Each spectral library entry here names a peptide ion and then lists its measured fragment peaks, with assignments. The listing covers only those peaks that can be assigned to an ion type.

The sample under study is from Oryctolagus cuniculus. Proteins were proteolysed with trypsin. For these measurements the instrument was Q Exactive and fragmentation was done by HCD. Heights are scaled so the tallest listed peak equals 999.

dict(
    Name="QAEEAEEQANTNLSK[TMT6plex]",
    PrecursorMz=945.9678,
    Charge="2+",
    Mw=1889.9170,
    data={101.071: (229, "a1"), 102.055: (710, "Imm-E"), 172.108: (363, "a2"), 173.092: (162, "internal-AE-CO"), 182.092: (425, "b2-H2O"), 183.076: (530, "b2-NH3"), 200.103: (590, "b2"), 201.087: (626, "internal-AE"), 216.098: (89, "internal-NT"), 230.170: (685, "cleaved tag"), 231.097: (49, "internal-EE-CO"), 240.097: (206, "internal-EQ-H2O"), 241.081: (651, "internal-EE-H2O"), 258.108: (191, "internal-EQ"), 259.092: (640, "internal-EE"), 311.134: (352, "b3-H2O"), 312.118: (911, "b3-NH3"), 329.145: (492, "b3"), 330.129: (562, "internal-AEE"), 369.140: (128, "internal-EEQ-H2O"), 376.275: (630, "y1"), 387.151: (82, "internal-EEQ"), 401.165: (88, "internal-AEEA"), 440.177: (393, "b4-H2O"), 441.160: (448, "b4-NH3"), 445.296: (37, "y2-H2O"), 458.187: (200, "b4"), 463.307: (999, "y2"), 511.214: (178, "b5-H2O"), 512.196: (217, "b5-NH3"), 529.224: (84, "b5"), 576.391: (414, "y3"), 640.255: (134, "b6-H2O"), 641.241: (73, "b6-NH3"), 658.267: (47, "b6"), 673.407: (63, "y4-NH3"), 690.433: (399, "y4"), 769.299: (43, "b7-H2O"), 787.310: (47, "b7"), 791.481: (394, "y5"), 887.511: (34, "y6-H2O"), 888.500: (139, "y6-NH3"), 897.355: (48, "b8-H2O"), 905.524: (470, "y6"), 959.533: (109, "y7-NH3"), 976.561: (488, "y7"), 1087.595: (149, "y8-NH3"), 1104.618: (223, "y8"), 1215.644: (39, "y9-H2O"), 1216.635: (50, "y9-NH3"), 1233.662: (150, "y9"), 1344.684: (47, "y10-H2O"), 1345.682: (53, "y10-NH3"), 1362.706: (91, "y10"), 1433.742: (78, "y11")}
)
ID confidence: firm, 99%

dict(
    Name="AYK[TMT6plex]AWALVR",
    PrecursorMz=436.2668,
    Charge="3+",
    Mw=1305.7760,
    data={112.087: (47, "Imm-R-NH3"), 136.076: (999, "Imm-Y"), 157.133: (53, "internal-AL-CO"), 158.092: (44, "y1-NH3"), 159.092: (410, "Imm-W"), 175.119: (309, "y1"), 185.128: (85, "internal-AL"), 185.165: (68, "internal-LV-CO"), 207.113: (462, "a2"), 213.160: (29, "internal-LV"), 230.128: (62, "internal-AW-CO"), 230.170: (859, "cleaved tag"), 235.107: (86, "b2"), 257.161: (112, "y2-NH3"), 258.123: (114, "internal-AW"), 274.186: (37, "y2"), 329.161: (52, "internal-AWA"), 370.245: (40, "y3-NH3"), 371.208: (47, "internal-WAL"), 387.270: (87, "y3"), 401.305: (37, "internal-K[TMT6plex]A-CO"), 429.301: (51, "internal-K[TMT6plex]A"), 458.309: (273, "y4"), 521.328: (38, "internal-YK[TMT6plex]"), 536.845: (106, "y7^2"), 592.365: (159, "b3"), 644.386: (68, "y5"), 663.405: (29, "b4"), 715.425: (53, "y6")}
)
ID confidence: firm, 99%

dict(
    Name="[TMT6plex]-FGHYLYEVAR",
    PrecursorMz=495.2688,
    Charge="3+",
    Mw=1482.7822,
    data={110.072: (517, "Imm-H"), 112.087: (23, "Imm-R-NH3"), 120.081: (18, "Imm-F"), 136.076: (999, "Imm-Y"), 158.092: (61, "y1-NH3"), 167.092: (19, "internal-GH-CO"), 171.113: (27, "internal-VA"), 175.119: (153, "y1"), 195.088: (12, "internal-GH"), 201.123: (29, "internal-EV-CO"), 229.118: (10, "internal-EV"), 229.129: (84, "y2-NH3"), 230.170: (74, "cleaved tag"), 246.156: (33, "y2"), 265.118: (47, "internal-YE-CO"), 277.155: (61, "b3-H2O^2"), 286.163: (132, "b3^2"), 293.113: (115, "internal-YE"), 328.197: (31, "y3-NH3"), 345.224: (78, "y3"), 349.243: (28, "a1"), 367.694: (37, "b4^2"), 377.238: (83, "b1"), 392.181: (15, "internal-YEV"), 406.197: (30, "internal-LYE"), 406.265: (34, "a2"), 434.260: (325, "b2"), 456.256: (11, "y4-H2O"), 474.266: (67, "y4"), 543.324: (167, "a3"), 571.319: (271, "b3"), 620.302: (13, "y5-NH3"), 637.330: (175, "y5"), 706.386: (15, "a4"), 734.382: (27, "b4"), 750.414: (111, "y6"), 913.474: (26, "y7")}
)
ID confidence: firm, 99%